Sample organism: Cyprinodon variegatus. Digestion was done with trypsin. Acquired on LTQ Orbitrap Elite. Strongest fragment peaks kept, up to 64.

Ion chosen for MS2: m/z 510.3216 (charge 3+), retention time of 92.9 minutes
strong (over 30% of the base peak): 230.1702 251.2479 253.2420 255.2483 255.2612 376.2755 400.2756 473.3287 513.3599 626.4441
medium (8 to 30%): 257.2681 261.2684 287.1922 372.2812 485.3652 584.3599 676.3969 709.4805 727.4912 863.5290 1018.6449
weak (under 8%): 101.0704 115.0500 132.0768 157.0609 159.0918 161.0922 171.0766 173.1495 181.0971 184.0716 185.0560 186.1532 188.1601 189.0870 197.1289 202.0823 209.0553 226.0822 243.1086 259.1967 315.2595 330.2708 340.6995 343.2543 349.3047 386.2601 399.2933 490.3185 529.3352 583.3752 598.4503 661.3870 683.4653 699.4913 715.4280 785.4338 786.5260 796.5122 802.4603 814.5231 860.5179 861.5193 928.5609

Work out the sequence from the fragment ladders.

The neutral mass calculated from the precursor m/z 510.3216 and charge 3+ is 1527.943 Da.

y ladder as read from the C-terminus, with water plus a proton (19.018) as the base:
y1 376.2755: +357.2577 = K(+229.16)
y2 473.3287: +97.0532 = P
y4 715.4280: +242.0993 = a mass that would fit N + Q
y5 802.4603: +87.0323 = S
Going from the last y ion to the whole peptide (MH+): 726.49 = a gap, not read here

From the N-terminus, the b series, with one proton (1.007) as its origin:
b1 287.1922: +286.1849 = G with the terminal +229.16
b2 400.2756: +113.0834 = L/I
b3 513.3599: +113.0843 = L/I
b4 626.4441: +113.0842 = L/I
b5 727.4912: +101.0471 = T
b6 814.5231: +87.0319 = S
b7 928.5609: +114.0378 = N
MH+ - H2O - last b ion: 582.38 = a gap, not read here

The complement of y 473.3287 lies 128.07 from b 928.5609: Q

We match the spectrum to [TMT6plex]-GIIITSNQPK[TMT6plex], calculated mass 1527.939 Da. These steps cannot tell L from I.

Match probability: 99%
Peak identities: 101.0704 [imm Q], 161.0922 [internal-TS-CO], 171.0766 [internal-TS-H2O], 184.0716 [internal-SN-H2O], 189.0870 [internal-TS], 202.0823 [internal-SN], 230.1702 [intact tag], 243.1086 [internal-NQ], 259.1967 [a1], 287.1922 [b1], 372.2812 [a2], 376.2755 [y1], 400.2756 [b2], 473.3287 [y2], 485.3652 [a3], 513.3599 [b3], 583.3752 [y3-H2O], 584.3599 [y3-NH3], 598.4503 [a4], 626.4441 [b4], 699.4913 [a5], 709.4805 [b5-H2O], 715.4280 [y4], 727.4912 [b5], 785.4338 [y5-NH3], 786.5260 [a6], 796.5122 [b6-H2O], 802.4603 [y5], 814.5231 [b6], 928.5609 [b7]